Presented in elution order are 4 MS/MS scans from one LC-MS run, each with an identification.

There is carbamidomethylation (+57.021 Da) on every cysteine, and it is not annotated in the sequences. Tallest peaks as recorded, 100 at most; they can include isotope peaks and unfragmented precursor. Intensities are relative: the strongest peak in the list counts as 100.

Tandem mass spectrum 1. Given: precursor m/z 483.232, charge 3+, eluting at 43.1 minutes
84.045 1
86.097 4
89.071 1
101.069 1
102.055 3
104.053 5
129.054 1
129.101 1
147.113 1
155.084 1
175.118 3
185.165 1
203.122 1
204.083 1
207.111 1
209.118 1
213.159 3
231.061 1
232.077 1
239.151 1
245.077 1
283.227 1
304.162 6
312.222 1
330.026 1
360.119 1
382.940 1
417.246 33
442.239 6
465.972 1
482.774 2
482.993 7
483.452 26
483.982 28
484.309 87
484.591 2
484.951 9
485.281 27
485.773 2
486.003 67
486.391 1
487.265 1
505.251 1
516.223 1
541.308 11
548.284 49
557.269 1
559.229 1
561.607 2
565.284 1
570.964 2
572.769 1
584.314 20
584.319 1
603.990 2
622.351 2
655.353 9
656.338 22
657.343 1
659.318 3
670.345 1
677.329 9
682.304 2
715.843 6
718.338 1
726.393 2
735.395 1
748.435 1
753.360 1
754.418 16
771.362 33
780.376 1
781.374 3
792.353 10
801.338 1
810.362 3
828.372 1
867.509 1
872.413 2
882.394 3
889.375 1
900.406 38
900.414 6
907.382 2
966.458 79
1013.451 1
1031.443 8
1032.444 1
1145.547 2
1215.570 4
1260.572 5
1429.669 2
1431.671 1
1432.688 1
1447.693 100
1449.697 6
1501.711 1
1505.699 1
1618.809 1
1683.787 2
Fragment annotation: [(175.118, "y1"), (304.162, "y2"), (417.246, "y3"), (548.284, "y4"), (677.329, "y5"), (792.353, "y6"), (907.382, "y7"), (442.239, "b4"), (541.308, "b5"), (656.338, "b6"), (771.362, "b7"), (900.406, "b8"), (1031.443, "b9"), (516.223, "b9²⁺"), (572.769, "b10²⁺"), (659.318, "y5-H2O"), (889.375, "y7-H2O"), (239.151, "b2-NH3"), (753.360, "b7-H2O"), (882.394, "b8-H2O"), (872.413, "a8"), (84.045, "immonium E-H2O"), (86.097, "immonium L/I"), (102.055, "immonium E"), (104.053, "immonium M"), (657.343, "b6+i"), (1032.444, "b9+i")]
Peptide: VRGEVDDEMIER
ID confidence: 0.99
PTMs: none
Cleavages seen: 8 of 11
Neutral mass: 1446.674 Da
Order not fixed by the main ion series: V1-E4

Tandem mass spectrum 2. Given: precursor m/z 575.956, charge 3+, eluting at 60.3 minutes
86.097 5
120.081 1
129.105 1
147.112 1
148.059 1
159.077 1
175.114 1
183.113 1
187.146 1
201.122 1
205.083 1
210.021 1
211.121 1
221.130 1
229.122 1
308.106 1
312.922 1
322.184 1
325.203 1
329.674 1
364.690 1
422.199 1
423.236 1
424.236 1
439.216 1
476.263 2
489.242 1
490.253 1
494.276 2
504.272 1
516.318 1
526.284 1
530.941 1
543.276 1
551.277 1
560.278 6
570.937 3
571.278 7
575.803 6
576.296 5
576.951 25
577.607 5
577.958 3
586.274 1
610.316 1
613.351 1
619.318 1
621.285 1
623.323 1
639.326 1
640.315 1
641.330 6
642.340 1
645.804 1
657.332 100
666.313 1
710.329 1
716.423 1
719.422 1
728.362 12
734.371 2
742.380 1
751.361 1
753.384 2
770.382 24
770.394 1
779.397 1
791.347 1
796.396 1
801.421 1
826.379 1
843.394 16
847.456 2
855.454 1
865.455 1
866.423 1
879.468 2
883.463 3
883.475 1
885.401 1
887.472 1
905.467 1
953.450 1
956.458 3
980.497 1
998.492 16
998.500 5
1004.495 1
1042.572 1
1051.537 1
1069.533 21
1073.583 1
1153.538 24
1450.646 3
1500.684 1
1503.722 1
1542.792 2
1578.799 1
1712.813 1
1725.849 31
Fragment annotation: [(148.059, "y1"), (205.083, "y2"), (489.242, "y4"), (560.278, "y5"), (657.332, "y6"), (728.362, "y7"), (364.690, "y7²⁺"), (843.394, "y8"), (422.199, "y8²⁺"), (322.184, "b3"), (423.236, "b4"), (494.276, "b5"), (641.330, "b6"), (770.382, "b7"), (883.463, "b8"), (998.492, "b9"), (1069.533, "b10"), (619.318, "b12²⁺"), (1578.799, "b15"), (639.326, "y6-H2O"), (826.379, "y8-NH3"), (476.263, "b5-H2O"), (623.323, "b6-H2O"), (865.455, "b8-H2O"), (980.497, "b9-H2O"), (610.316, "b12-H2O²⁺"), (1725.849, "p"), (86.097, "immonium L/I"), (120.081, "immonium F")]
Peptide: ALHTAFELDAPARQGE
ID confidence: 0.99
PTMs: none
Cleavages seen: 12 of 15
Neutral mass: 1724.846 Da
Order not fixed by the main ion series: A1-H3, R13-Q14

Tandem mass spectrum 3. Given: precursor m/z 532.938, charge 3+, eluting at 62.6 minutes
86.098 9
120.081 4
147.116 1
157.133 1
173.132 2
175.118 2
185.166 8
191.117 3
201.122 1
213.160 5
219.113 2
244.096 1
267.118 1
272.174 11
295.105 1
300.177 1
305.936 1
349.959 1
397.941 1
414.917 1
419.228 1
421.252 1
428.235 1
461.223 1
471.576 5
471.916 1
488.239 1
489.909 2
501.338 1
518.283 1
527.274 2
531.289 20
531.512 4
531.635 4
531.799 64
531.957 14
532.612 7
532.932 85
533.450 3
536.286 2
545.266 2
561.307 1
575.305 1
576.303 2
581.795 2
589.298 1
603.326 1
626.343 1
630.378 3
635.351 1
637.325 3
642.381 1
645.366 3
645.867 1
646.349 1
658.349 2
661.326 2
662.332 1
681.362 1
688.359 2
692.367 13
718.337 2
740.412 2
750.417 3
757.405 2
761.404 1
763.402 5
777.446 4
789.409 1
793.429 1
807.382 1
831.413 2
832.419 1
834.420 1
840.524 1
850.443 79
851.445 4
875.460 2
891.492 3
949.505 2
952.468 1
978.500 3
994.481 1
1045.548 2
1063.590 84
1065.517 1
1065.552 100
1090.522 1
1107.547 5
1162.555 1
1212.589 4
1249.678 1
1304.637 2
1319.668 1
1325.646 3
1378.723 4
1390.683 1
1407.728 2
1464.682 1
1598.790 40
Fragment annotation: [(175.118, "y1"), (272.174, "y2"), (545.266, "y5"), (658.349, "y6"), (757.405, "y7"), (1249.678, "y12"), (1378.723, "y13"), (763.402, "y14²⁺"), (219.113, "b2"), (1325.646, "b13"), (191.117, "a2"), (527.274, "p-NH3³⁺"), (86.098, "immonium L/I"), (120.081, "immonium F")]
Peptide: AFEGQLGHVISADPR
ID confidence: 0.90
PTMs: none
Cleavages seen: 8 of 14
Neutral mass: 1595.792 Da
Order not fixed by the main ion series: G4-H8, S11-D13

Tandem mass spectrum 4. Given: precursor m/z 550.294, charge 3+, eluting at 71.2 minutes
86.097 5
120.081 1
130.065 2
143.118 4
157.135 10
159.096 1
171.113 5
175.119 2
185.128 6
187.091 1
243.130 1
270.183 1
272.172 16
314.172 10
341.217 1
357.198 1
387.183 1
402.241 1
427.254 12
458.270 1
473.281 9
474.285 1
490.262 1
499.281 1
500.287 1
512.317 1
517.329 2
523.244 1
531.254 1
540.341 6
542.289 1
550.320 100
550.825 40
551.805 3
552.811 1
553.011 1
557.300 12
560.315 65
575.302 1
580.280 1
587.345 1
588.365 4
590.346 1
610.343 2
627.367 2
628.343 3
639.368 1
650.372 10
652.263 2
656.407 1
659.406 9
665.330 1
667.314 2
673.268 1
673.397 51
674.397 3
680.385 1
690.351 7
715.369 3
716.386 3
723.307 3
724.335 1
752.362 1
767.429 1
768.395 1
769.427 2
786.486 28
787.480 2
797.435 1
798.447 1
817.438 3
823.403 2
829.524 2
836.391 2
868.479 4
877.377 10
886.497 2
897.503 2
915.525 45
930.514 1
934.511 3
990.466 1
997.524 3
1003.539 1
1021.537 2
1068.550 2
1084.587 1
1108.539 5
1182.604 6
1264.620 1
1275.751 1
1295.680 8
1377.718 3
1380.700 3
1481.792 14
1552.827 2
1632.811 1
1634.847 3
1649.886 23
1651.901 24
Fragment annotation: [(175.119, "y1"), (272.172, "y2"), (500.287, "y4"), (557.300, "y5"), (628.343, "y6"), (715.369, "y7"), (690.351, "y12²⁺"), (768.395, "y14²⁺"), (171.113, "b2"), (270.183, "b3"), (934.511, "b8"), (1021.537, "b9"), (575.302, "b11²⁺"), (1377.718, "b13"), (1264.620, "y11-H2O"), (769.427, "b7-H2O"), (143.118, "a2"), (86.097, "immonium L/I"), (120.081, "immonium F")]
Peptide: IGVPKEYFSAGLDPR
ID confidence: 0.90
PTMs: none
Cleavages seen: 9 of 14
Neutral mass: 1647.860 Da
Order not fixed by the main ion series: P4-F8, L12-D13
Looks chimeric with: AIELISANLR (2+), giving b2 185.128, b3 314.172, b4 427.254, y4 473.281, b5 540.341, y5 560.315, y6 673.397, y7 786.486, y8 915.525

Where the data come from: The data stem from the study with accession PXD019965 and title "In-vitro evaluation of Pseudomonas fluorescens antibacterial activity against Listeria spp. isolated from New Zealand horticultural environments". Sample organism: Pseudomonas fluorescens. Experimental condition: material: cells; medium: BHI broth; time: 24 h growth; extract: whole-cell lysate, tryptic digest. The proteins underwent trypsin digestion. For these measurements the instrument was TripleTOF 6600.